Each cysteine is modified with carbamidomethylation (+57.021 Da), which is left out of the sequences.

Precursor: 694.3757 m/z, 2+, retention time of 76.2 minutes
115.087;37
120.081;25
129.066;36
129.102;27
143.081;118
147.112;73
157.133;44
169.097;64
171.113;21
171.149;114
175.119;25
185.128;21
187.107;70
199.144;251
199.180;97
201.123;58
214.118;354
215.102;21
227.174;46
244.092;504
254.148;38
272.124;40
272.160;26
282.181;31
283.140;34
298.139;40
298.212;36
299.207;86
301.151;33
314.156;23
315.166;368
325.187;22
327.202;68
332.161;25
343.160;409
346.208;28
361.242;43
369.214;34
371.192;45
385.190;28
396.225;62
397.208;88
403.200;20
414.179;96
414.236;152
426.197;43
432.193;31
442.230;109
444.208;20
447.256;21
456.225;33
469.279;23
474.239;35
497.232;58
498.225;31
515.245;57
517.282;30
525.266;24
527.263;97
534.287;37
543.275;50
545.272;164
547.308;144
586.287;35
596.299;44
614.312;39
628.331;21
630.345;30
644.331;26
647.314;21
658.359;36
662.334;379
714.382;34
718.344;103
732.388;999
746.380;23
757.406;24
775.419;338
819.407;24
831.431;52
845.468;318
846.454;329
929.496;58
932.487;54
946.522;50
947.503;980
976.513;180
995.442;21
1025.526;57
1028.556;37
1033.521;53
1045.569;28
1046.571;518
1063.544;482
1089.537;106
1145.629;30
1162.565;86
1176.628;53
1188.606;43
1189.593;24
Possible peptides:
* AGDVVTALNGETIK: 99%
Modifications: none
Elemental formula: C59H102N16O22
Calculated mass: 1386.7355 Da
Error: +1.0 ppm
Matched intensity: 26%
Bonds covered: 9 of 13
Fragment assignments: 147.11 = y1 | 361.24 = y3 | 547.31 = y5 | 845.47 = y8 | 946.52 = y9 | 630.35 = y12^2 | 129.07 = b2 | 244.09 = b3 | 343.16 = b4 | 442.23 = b5 | 543.28 = b6 | 614.31 = b7 | 129.10 = y1-H2O | 644.33 = y6-NH3 | 757.41 = y7-NH3 | 414.24 = y8-H2O^2 | 929.50 = y9-NH3 | 1028.56 = y10-NH3 | 525.27 = b6-H2O | 596.30 = b7-H2O | 315.17 = a4 | 254.15 = internal VTA-H2O | 272.12 = internal GDV | 272.16 = internal VTA | 371.19 = internal GDVV
Probable co-eluting peptide: AAALSMIPTSTGAAK (2+, m/z 695.37): 143.08 = b2 | 214.12 = b3 | 327.20 = b4 | 346.21 = y4 | 447.26 = y5 | 534.29 = y6 | 545.27 = b6 | 658.36 = b7 | 732.39 = y8 | 976.51 = y10 | 1063.54 = y11 | 1176.63 = y12

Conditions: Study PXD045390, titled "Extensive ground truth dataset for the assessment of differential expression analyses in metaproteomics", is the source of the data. FASP (pure cultures, matrix 1) or S-Trap (matrices 2, 3) lysis and tryptic digestion, C18 desalting; peptides mixed at defined ratios; 1 µg on 75 cm C18 nanoLC, 140 min gradient, Orbitrap Exploris 480 DDA top15. The enzyme used for digestion was trypsin. Fragmentation: HCD; instrument: Orbitrap Exploris 480.